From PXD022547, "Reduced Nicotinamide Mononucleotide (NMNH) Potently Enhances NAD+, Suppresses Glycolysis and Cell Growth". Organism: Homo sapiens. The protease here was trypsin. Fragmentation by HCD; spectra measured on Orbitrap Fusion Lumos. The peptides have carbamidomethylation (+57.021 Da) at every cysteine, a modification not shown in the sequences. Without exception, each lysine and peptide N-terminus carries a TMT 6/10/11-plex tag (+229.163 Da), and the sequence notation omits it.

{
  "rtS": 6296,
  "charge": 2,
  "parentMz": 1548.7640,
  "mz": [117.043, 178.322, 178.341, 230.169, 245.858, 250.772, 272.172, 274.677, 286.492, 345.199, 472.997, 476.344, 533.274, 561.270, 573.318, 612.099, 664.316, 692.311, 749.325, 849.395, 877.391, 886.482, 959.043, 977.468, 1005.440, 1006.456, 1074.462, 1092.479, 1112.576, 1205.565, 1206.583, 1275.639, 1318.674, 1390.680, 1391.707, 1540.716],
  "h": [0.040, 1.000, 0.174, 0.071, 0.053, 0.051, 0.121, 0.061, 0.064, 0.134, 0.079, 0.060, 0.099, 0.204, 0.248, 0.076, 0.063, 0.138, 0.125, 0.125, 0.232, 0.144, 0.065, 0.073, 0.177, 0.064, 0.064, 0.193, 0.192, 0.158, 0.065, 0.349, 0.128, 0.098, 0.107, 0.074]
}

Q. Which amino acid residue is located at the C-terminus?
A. Arginine, written R.

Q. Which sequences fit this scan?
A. {"DSEMGQQSLLFQIDYPEIAEGIMPR": "firm"}

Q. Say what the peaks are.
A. 1275.639 y11, 573.318 y5, 877.391 b6, 561.270 b3, 1092.479 b8, 1112.576 y10, 1005.440 b7, 1205.565 b9, 886.482 y8, 692.311 b4, 345.199 b1, 749.325 b5, 849.395 a6, 272.172 y2, 533.274 a3, 1390.680 y12, 230.169 whole tag, 1074.462 b8-H2O, 664.316 a4

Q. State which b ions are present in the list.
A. b1, b3, b4, b5, b6, b7, b8 and b9.

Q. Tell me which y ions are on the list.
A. y2, y5, y8, y10, y11 and y12.

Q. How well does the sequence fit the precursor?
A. The theoretical value, m/z 1548.7646, yields a relative error of -0.4 ppm.

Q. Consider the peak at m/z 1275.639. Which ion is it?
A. m/z 1275.639 is labelled y11, which refers to the last 11 residues (YPEIAEGIMPR), charge 1+.